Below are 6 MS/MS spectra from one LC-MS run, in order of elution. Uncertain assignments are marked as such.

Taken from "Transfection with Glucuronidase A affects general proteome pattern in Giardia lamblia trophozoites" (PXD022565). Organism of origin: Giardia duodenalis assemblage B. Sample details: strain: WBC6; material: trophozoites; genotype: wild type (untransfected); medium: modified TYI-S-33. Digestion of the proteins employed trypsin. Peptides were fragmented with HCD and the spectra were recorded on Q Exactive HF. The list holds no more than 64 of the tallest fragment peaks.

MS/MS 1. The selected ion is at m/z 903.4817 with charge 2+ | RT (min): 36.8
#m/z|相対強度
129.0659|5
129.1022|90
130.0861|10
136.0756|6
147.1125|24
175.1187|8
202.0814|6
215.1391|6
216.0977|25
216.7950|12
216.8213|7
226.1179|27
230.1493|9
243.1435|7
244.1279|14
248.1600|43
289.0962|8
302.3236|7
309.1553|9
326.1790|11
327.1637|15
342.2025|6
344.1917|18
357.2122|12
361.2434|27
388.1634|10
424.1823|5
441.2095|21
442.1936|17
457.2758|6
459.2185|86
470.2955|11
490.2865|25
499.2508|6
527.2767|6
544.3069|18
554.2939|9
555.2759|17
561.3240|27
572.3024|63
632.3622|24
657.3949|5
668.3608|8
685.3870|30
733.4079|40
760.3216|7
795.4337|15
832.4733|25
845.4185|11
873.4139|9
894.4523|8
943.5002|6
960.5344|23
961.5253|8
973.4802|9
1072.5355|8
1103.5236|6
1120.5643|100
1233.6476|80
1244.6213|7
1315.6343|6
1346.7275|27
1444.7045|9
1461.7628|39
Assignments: y1-H2O = 129.1022; y1-NH3 = 130.0861; y1 = 147.1125; internal-LT = 215.1391; b2 = 216.0977; y2-H2O = 230.1493; internal-NK = 243.1435; internal-KD = 244.1279; y2 = 248.1600; internal-C[Carbamidomethyl]Q = 289.0962; b3-H2O = 326.1790; b3-NH3 = 327.1637; internal-DII = 342.2025; b3 = 344.1917; internal-KDI = 357.2122; y3 = 361.2434; internal-C[Carbamidomethyl]QV = 388.1634; b4-H2O = 441.2095; b4-NH3 = 442.1936; b4 = 459.2185; internal-KDII = 470.2955; y4 = 490.2865; a5 = 544.3069; b5-H2O = 554.2939; b5-NH3 = 555.2759; y5 = 561.3240; b5 = 572.3024; y6 = 632.3622; a6 = 657.3949; b6-NH3 = 668.3608; b6 = 685.3870; y7 = 733.4079; y14++ = 795.4337; y8 = 832.4733; b7 = 845.4185; y9-NH3 = 943.5002; y9 = 960.5344; b8 = 973.4802; b9 = 1072.5355; y10 = 1120.5643; y11 = 1233.6476; b11 = 1244.6213; y12 = 1346.7275; b13 = 1444.7045; y13 = 1461.7628
Call: TNKDIIC[Carbamidomethyl]QVTAAELTK via the M+1 peak 99%
Chemical formula: C76H133N21O27S
Intensity explained: 88%
Protein: LSU ribosomal protein/ L18p/L5e family (QR46_4158, A0A132NPF9)

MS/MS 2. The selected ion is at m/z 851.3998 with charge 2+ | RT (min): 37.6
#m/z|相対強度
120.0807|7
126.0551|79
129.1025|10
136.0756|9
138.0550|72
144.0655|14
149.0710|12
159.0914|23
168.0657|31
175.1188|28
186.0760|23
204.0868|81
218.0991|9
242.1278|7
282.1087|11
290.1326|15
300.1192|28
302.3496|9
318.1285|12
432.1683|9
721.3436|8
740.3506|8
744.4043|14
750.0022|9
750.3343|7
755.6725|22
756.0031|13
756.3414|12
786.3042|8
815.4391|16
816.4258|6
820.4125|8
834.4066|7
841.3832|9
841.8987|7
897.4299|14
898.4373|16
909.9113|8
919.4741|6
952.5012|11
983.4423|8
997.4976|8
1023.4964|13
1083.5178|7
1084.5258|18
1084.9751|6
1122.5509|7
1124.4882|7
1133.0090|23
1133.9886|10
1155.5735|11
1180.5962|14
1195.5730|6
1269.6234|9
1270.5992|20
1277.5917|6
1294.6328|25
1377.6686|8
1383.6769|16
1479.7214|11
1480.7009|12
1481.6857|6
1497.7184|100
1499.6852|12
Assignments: immonium Y = 136.0756; y1 = 175.1188; a3 = 290.1326; b3-H2O = 300.1192; b3 = 318.1285; precursor-H2O++ = 841.3832; precursor-NH3++ = 841.8987; y7 = 897.4299; y7 isotope = 898.4373; y9 = 1083.5178; y9 isotope = 1084.5258
Call: DTTLDASVYTSEIER via the M+2 peak 50%

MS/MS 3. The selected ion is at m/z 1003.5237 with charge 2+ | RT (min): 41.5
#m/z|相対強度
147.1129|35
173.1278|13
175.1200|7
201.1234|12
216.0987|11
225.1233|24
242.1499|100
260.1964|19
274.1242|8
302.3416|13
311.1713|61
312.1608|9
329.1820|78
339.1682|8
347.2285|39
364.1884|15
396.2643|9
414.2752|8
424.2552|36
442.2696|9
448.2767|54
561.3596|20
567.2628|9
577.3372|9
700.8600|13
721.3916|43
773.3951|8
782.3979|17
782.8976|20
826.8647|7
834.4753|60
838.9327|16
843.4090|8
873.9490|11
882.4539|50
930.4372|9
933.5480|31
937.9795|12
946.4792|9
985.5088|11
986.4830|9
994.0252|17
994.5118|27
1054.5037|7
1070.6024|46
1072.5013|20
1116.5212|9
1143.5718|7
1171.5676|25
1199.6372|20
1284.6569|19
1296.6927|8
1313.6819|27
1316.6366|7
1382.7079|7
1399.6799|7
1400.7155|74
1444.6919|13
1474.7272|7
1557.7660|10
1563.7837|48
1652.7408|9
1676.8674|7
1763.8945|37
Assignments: y1 = 147.1129; internal-SL-CO = 173.1278; internal-SL = 201.1234; internal-QS = 216.0987; b2-NH3 = 225.1233; b2 = 242.1499; y2 = 260.1964; internal-LC[Carbamidomethyl] = 274.1242; b3-H2O = 311.1713; b3 = 329.1820; y3 = 347.2285; internal-SLY = 364.1884; b4-H2O = 424.2552; b4 = 442.2696; y4 = 448.2767; y5 = 561.3596; y12++ = 700.8600; y6 = 721.3916; y13-H2O++ = 773.3951; y13++ = 782.3979; y13++ isotope = 782.8976; y7 = 834.4753; y14++ = 838.9327; y15-NH3++ = 873.9490; y15++ = 882.4539; y8 = 933.5480; y16-NH3++ = 937.9795; y16++ = 946.4792; precursor-H2O++ = 994.0252; precursor-NH3++ = 994.5118; b9-H2O = 1054.5037; y9 = 1070.6024; b9 = 1072.5013; a10 = 1143.5718; b10 = 1171.5676; y10 = 1199.6372; b11 = 1284.6569; y11 = 1313.6819; y12-H2O = 1382.7079; y12 = 1400.7155; b12 = 1444.6919; b13 = 1557.7660; y13 = 1563.7837; y14 = 1676.8674; y15 = 1763.8945
Call: LQSLYSNEHVLC[Carbamidomethyl]ITSLK via the M+1 peak 99%
Chemical formula: C88H145N23O28S
Intensity explained: 88%

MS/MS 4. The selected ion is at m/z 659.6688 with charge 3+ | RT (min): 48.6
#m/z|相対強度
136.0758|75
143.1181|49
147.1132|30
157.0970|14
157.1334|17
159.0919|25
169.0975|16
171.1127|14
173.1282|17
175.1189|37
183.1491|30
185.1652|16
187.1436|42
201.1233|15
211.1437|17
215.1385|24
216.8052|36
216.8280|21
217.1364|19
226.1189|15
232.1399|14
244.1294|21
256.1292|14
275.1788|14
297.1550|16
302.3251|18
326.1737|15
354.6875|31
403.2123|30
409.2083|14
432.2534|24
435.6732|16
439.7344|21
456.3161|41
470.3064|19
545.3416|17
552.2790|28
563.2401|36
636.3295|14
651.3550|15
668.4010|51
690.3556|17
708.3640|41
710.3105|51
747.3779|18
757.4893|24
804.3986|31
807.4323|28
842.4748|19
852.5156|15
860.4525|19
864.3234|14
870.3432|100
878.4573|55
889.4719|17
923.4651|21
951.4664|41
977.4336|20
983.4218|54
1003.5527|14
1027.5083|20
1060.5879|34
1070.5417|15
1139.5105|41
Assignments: a2 = 143.1181; b2 = 171.1127; y1 = 175.1189; internal-PGA = 226.1189; internal-PAS = 256.1292; internal-PGAA = 297.1550; y3 = 403.2123; y6++ = 435.6732; y4 = 563.2401; b8 = 651.3550; y5 = 710.3105; b11-H2O = 860.4525; y6 = 870.3432; y7 = 983.4218
Call: GIPASPGAAVGIIC[Carbamidomethyl]FC[Carbamidomethyl]PMR via the M+3 peak 99%
Chemical formula: C86H140N24O23S3
Intensity explained: 27%
Protein: Pyruvate, phosphate dikinase (QR46_0698, A0A132NZX6)

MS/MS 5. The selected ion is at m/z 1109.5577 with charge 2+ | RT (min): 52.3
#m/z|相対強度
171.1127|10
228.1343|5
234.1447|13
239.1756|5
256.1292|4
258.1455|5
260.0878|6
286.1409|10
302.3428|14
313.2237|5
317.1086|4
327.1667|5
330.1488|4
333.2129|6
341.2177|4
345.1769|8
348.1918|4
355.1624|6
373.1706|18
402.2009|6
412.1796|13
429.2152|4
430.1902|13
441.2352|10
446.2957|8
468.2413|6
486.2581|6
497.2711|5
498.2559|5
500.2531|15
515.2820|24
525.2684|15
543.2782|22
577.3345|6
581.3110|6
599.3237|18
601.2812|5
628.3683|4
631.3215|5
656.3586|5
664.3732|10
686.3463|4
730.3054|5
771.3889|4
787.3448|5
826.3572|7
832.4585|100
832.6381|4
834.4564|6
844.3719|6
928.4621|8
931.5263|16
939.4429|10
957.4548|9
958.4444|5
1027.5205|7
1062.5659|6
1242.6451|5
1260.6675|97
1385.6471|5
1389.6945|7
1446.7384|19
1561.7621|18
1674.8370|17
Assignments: b2 = 171.1127; y2 = 234.1447; internal-PAS = 256.1292; b3 = 258.1455; internal-SDG = 260.0878; internal-DGI = 286.1409; internal-PTM = 330.1488; y3 = 333.2129; a4 = 345.1769; b4-H2O = 355.1624; b4 = 373.1706; a5 = 402.2009; b5-H2O = 412.1796; internal-PTMV = 429.2152; b5 = 430.1902; y4 = 446.2957; internal-PASML = 500.2531; a6 = 515.2820; b6-H2O = 525.2684; b6 = 543.2782; y5 = 577.3345; internal-PASMLV = 599.3237; a7 = 628.3683; b7 = 656.3586; y6 = 664.3732; y13-H2O++ = 686.3463; b8 = 771.3889; y8 = 832.4585; y9 = 931.5263; b10-H2O = 939.4429; b10 = 957.4548; y10 = 1062.5659; y12-H2O = 1242.6451; y12 = 1260.6675; b14 = 1385.6471; y13 = 1389.6945; y14 = 1446.7384; y15 = 1561.7621; y16 = 1674.8370
Call: GISDGILDGEPTMVPASMLVSK via the M+1 peak 99%
Chemical formula: C95H161N23O33S2
Intensity explained: 79%

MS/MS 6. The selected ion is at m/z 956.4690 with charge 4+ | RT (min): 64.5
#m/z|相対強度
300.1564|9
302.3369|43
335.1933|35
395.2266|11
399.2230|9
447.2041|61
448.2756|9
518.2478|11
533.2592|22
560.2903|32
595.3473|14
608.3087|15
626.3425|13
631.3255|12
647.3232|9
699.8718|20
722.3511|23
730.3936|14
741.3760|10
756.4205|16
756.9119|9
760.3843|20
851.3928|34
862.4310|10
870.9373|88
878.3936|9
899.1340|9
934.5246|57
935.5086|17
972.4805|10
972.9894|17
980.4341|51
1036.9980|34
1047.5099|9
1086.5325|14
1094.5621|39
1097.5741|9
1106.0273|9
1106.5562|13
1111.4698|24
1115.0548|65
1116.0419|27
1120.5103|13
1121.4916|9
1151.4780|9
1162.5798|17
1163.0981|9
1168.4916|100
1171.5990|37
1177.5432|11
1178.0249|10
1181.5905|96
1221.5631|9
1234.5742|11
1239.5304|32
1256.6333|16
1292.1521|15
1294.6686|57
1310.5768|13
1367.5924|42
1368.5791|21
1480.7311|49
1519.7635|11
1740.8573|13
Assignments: y3 = 335.1933; internal-EVGL = 399.2230; y4 = 448.2756; y5 = 608.3087; b11++ = 626.3425; b12++ = 699.8718; y6 = 722.3511; b13++ = 756.4205; y7 = 851.3928; b17++ = 972.4805; b17++ isotope = 972.9894; y8 = 980.4341; b18++ = 1036.9980; b19++ = 1086.5325; b20-NH3++ = 1106.5562; y9 = 1111.4698; b20++ = 1115.0548; y10-NH3 = 1151.4780; b21-H2O++ = 1162.5798; b21-NH3++ = 1163.0981; y10 = 1168.4916; b21++ = 1171.5990; y11 = 1239.5304; b23++ = 1256.6333; b24++ = 1292.1521; y12 = 1310.5768; y13 = 1367.5924
Call: DKTFLHGPLELFITSDEEVGLLGAAGMEENC[Carbamidomethyl]LTSK via the M+1 peak 99%
Chemical formula: C167H265N41O57S2
Intensity explained: 44%